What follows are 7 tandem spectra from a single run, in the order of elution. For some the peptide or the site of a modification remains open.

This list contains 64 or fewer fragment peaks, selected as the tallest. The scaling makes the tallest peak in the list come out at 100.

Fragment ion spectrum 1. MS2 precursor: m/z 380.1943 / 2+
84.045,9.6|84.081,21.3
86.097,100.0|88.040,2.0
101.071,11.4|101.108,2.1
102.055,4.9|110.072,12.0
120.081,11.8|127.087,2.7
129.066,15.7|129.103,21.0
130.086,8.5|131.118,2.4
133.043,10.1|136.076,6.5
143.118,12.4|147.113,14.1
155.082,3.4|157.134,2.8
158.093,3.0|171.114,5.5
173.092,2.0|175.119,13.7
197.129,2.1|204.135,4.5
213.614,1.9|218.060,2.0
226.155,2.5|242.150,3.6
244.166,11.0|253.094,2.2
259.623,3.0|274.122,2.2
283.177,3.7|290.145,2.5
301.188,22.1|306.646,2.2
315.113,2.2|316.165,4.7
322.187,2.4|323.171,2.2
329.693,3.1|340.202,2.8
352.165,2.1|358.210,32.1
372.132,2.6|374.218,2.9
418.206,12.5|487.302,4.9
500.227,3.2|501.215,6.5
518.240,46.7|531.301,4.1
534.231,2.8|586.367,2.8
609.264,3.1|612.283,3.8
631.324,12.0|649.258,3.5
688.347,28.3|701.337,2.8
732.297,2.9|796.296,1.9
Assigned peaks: imm K-NH3 = 84.081, imm L/I = 86.097, a2 = 101.071, imm K = 101.108, internal GP-CO = 127.087, b2 = 129.066, y1-H2O = 129.103, y1-NH3 = 130.086, imm C(cam) = 133.043, internal GL-CO = 143.118, y1 = 147.113, internal GP = 155.082, internal GL = 171.114, y2 = 204.135, internal C[Carbamidomethyl]G = 218.060, b3 = 242.150, y5^2+ = 259.623, internal LC[Carbamidomethyl] = 274.122, y3-H2O = 283.177, y3 = 301.188, internal C[Carbamidomethyl]GP = 315.113, y6^2+ = 316.165, y4 = 358.210, internal C[Carbamidomethyl]GPG = 372.132, y5-NH3 = 501.215, y5 = 518.240, y6 = 631.324, y7 = 688.347
Assignment: AGLC[Carbamidomethyl]GPGK
Match probability: 99%
Mods: carbamidomethylation on C4
Mass error: -0.6 ppm
Precursor neutral mass: 758.374 Da

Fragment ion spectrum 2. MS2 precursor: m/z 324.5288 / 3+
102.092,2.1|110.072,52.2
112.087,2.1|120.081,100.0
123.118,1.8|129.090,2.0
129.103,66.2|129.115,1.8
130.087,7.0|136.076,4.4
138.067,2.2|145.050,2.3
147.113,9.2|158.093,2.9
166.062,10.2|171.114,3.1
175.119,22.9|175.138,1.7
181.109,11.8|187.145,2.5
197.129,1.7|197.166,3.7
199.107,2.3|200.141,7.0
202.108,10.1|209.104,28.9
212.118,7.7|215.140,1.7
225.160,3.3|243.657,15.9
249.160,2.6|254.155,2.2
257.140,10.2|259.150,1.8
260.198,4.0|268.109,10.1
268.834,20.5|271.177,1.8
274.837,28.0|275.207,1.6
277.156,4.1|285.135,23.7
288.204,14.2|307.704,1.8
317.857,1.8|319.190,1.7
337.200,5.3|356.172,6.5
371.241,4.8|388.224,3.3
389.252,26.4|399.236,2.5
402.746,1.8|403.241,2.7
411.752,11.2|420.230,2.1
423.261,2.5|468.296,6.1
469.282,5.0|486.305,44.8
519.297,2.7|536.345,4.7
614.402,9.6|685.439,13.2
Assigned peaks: none made
Assignment: none found
Precursor neutral mass: 970.565 Da
Part of the spectrum fits: FHAKPTLR (3+), giving y1 = 175.119, b2 = 285.135, y2 = 288.204, b3 = 356.172, y3 = 389.252, y4 = 486.305, y5 = 614.402, y6 = 685.439

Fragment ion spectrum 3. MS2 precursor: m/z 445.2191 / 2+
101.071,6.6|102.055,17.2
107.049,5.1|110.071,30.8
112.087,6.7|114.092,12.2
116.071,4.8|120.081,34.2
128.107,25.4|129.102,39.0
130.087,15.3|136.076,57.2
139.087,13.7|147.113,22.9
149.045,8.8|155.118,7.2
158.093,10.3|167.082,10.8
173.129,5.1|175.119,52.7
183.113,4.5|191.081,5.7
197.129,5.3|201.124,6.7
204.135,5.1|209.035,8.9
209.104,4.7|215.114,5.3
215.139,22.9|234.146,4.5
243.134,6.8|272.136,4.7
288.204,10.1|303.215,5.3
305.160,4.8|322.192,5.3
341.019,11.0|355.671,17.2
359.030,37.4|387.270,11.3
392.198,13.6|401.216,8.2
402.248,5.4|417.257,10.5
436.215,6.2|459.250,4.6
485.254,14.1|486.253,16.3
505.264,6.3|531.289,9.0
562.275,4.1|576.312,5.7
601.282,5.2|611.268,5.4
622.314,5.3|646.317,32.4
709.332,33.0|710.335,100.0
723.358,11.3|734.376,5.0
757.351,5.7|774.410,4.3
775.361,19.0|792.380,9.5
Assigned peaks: imm E = 102.055, imm R-NH3 = 112.087, y1-NH3 = 158.093, y1 = 175.119, y2-NH3 = 272.136, y3 = 402.248, p-H2O^2+ = 436.215, y4 = 531.289, b5 = 601.282, y5 = 646.317
Assignment: KDDELNR
Match probability: 85%
Mods: none
Mass error: -7.3 ppm
Precursor neutral mass: 888.424 Da

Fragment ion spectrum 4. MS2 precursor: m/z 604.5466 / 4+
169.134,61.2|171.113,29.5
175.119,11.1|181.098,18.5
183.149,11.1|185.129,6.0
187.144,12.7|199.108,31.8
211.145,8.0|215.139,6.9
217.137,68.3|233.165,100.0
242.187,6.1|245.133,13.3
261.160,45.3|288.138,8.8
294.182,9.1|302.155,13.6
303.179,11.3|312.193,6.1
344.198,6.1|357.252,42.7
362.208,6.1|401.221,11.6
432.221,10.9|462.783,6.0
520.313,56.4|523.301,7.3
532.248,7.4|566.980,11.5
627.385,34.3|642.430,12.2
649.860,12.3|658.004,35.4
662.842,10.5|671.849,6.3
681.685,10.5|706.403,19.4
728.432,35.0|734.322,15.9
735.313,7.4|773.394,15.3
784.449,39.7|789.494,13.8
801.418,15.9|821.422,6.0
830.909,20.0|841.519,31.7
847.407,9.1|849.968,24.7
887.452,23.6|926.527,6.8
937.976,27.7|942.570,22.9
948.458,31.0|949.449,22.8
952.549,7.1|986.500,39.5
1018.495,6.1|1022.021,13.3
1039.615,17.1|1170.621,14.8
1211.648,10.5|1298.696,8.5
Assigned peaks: none made
Assignment: unknown
Precursor neutral mass: 2414.157 Da

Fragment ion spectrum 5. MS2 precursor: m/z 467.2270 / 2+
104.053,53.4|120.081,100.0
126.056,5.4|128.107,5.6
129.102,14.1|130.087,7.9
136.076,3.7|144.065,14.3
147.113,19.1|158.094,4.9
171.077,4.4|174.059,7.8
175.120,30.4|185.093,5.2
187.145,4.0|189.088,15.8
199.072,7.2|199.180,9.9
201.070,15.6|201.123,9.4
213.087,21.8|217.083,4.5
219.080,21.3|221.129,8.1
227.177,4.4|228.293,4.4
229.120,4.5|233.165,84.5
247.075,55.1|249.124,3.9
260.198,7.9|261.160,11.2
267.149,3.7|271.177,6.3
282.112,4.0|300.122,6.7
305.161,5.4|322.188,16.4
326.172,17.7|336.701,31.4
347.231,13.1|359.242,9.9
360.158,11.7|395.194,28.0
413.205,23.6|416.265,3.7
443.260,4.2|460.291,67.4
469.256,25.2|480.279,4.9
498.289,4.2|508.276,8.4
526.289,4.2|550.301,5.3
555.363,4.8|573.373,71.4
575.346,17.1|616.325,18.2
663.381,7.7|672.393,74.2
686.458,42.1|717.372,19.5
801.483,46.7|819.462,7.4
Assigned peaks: imm F = 120.081, y1-NH3 = 158.094, y1 = 175.120, a2 = 189.088, b2-H2O = 199.072, b2 = 217.083, b3-H2O = 300.122, y2-NH3 = 305.161, y2 = 322.188, y3 = 469.256, y4 = 616.325, y5 = 717.372
Assignment: DTTFFFR
Match probability: 90%
Mods: none
Mass error: +0.2 ppm
Precursor neutral mass: 932.439 Da
Likely interfering peptide: MDILTAIR (2+), giving b2 = 247.075, y3 = 359.242, b3 = 360.158, y4 = 460.291, y5 = 573.373, y6 = 686.458, y7 = 801.483

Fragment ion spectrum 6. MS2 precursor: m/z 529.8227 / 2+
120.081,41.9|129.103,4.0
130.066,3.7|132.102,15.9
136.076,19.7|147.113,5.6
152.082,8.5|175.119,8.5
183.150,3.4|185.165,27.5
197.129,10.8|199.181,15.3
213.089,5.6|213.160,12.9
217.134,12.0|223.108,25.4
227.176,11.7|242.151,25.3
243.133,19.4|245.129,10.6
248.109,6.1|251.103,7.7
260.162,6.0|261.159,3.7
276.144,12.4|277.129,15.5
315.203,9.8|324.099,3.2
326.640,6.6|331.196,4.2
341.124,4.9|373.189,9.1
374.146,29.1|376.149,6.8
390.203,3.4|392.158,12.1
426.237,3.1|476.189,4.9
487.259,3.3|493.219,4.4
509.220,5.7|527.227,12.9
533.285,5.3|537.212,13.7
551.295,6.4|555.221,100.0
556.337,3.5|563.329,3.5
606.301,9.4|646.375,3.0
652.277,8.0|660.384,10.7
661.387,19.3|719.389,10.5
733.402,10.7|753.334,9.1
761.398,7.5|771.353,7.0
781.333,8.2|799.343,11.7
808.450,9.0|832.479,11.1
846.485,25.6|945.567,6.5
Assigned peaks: y1 = 175.119, a2 = 199.181, b2 = 227.176, y4-NH3 = 476.189, y4 = 493.219, y5 = 606.301, y6 = 719.389, y7 = 832.479, y8 = 945.567
Assignment: LLLLLC[Carbamidomethyl]GTR
Match probability: 90%
Mods: carbamidomethylation on C6
Mass error: -0.9 ppm
Precursor neutral mass: 1057.631 Da

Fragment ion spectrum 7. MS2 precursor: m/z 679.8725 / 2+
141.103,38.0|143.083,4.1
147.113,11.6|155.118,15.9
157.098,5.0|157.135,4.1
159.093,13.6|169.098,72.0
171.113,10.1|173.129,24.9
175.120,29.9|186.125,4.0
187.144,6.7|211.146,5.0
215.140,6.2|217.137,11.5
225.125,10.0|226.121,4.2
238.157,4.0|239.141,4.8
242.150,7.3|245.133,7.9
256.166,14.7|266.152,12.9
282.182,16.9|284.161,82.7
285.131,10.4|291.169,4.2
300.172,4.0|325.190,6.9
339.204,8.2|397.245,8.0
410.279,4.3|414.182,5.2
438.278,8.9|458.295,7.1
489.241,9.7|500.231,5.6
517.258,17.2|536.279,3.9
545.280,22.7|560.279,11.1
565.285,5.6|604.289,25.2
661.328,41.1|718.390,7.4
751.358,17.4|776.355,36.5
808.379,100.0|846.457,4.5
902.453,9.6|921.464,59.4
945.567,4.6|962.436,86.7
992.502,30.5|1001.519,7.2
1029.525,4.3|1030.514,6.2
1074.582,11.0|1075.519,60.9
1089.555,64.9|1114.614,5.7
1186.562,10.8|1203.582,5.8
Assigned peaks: b2 = 157.098, y1 = 175.120, internal AIG = 242.150, internal IPA = 282.182, internal GIPA = 339.204, a5 = 410.279, b5 = 438.278, y4-NH3 = 500.231, y4 = 517.258, y10-H2O^2+ = 536.279, y10^2+ = 545.280, y5 = 604.289, y6 = 751.358, y7 = 808.379, y8 = 921.464, y9 = 992.502, y10 = 1089.555
Assignment: VGIPAIGFSPMNR
Match probability: 90%
Mods: none
Mass error: +9.4 ppm
Precursor neutral mass: 1357.730 Da

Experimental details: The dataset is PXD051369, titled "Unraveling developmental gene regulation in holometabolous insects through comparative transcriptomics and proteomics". This sample is of Bombyx mori origin. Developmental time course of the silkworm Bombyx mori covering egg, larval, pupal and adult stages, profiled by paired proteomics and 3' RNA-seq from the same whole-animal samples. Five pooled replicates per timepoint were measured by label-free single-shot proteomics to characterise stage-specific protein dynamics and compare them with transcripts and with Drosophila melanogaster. Sample conditions: material: whole animal; time: pupa, day 3 post-pupation; stage: pupa. Peptides were generated by digestion with trypsin. For these measurements the instrument was Orbitrap Exploris 480 and fragmentation was done by HCD.